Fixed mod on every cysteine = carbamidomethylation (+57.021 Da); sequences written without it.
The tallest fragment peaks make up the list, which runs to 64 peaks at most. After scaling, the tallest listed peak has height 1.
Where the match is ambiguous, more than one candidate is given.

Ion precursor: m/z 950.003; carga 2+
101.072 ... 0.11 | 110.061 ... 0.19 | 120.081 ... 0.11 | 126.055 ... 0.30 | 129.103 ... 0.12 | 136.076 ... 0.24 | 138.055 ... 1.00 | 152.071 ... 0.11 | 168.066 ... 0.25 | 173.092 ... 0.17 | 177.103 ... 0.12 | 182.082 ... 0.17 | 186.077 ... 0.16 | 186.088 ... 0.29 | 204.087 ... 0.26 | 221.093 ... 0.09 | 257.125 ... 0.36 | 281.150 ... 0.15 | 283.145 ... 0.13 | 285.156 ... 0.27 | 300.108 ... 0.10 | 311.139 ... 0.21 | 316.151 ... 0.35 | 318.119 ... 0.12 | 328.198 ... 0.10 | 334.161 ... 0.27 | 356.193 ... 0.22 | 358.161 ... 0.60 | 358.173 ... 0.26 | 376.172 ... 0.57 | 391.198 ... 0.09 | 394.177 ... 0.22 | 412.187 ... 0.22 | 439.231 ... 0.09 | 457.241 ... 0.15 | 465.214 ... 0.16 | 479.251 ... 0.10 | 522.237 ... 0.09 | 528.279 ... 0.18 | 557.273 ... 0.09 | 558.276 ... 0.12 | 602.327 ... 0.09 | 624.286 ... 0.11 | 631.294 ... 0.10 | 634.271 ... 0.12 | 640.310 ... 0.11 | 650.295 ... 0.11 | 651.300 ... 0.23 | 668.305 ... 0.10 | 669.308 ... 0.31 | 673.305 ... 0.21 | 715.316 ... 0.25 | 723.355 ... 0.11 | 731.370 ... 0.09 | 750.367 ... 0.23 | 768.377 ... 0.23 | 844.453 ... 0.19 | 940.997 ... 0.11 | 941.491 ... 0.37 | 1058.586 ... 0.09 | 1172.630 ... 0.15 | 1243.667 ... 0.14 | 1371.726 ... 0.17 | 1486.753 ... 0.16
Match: KNGIDQANTILEENIAR (very likely, 90%)
Modifications: none
Calculated mass: 1897.9858 Da
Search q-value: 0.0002
Protein's organism: Legionella pneumophila
Specificity: one end was not made by the enzyme
Stretches of unproven order: K1-I4, T9-I10, E13-R17
Identified fragments:
Q immonium: 101.072
b5+: 528.279
y5+: 602.327
y6+: 731.370
y7+: 844.453
precursor-H2O++: 940.997
precursor-NH3++: 941.491
y9+: 1058.586
y10+: 1172.630
y11+: 1243.667
y12+: 1371.726
y13+: 1486.753

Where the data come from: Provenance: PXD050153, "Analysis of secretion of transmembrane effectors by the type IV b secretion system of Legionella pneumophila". The sample was obtained from Legionella pneumophila. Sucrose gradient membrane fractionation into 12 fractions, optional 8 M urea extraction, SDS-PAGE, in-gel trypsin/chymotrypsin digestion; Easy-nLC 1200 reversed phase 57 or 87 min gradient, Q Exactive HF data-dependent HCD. The peptides result from digestion with trypsin. Frag. method: HCD.